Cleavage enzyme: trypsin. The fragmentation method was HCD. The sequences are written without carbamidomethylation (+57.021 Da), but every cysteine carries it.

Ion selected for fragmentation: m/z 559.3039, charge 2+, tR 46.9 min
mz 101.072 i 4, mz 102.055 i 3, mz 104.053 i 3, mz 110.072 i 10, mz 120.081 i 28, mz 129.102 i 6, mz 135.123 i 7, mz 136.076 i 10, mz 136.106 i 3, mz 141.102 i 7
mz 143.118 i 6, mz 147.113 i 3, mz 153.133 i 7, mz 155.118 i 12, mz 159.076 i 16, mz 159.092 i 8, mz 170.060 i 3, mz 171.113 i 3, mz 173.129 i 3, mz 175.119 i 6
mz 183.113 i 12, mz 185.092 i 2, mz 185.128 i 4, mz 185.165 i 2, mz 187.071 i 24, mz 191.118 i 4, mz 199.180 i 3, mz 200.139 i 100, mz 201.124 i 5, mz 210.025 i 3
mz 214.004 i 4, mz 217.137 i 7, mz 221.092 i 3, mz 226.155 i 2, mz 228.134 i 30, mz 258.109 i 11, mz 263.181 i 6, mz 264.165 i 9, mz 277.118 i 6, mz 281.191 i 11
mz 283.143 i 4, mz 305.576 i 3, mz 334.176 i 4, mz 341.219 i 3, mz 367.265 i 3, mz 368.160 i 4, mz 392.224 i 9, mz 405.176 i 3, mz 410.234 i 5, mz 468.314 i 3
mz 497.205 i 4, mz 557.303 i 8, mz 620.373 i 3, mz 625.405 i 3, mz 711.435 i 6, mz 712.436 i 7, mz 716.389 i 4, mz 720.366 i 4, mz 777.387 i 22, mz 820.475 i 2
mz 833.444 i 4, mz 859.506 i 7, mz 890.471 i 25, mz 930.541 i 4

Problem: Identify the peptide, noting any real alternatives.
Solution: NIIGYFEQK(+6) - high, 99%

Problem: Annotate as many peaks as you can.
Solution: 200.139 (a2+), 228.134 (b2+), 120.081 (imm. F), 890.471 (y7+), 777.387 (y6+), 258.109 (internal EQ), 281.191 (y2+), 136.076 (imm. Y), 264.165 (y2-NH3+), 392.224 (y3-H2O+), 557.303 (y4+), 135.123 (y1-H2O+), 153.133 (y1+), 277.118 (internal FE), 263.181 (y2-H2O+), 143.118 (internal IG-CO), 410.234 (y3+), 334.176 (internal IGY), 720.366 (y5+), 101.072 (imm. Q), 497.205 (internal GYFE), 368.160 (internal GYF), 136.106 (y1-NH3+), 171.113 (internal IG), 341.219 (b3+), 102.055 (imm. E), 405.176 (internal FEQ), 221.092 (internal GY)

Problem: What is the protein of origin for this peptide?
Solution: Endoplasmic reticulum resident protein 44 (Erp44, Q9D1Q6), residues 162 to 170.

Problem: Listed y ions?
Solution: y1, y2, y3, y4, y5, y6 and y7.

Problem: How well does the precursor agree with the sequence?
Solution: theoretical_mz=559.3028; error=+1.9 ppm.

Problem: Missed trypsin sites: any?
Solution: Zero.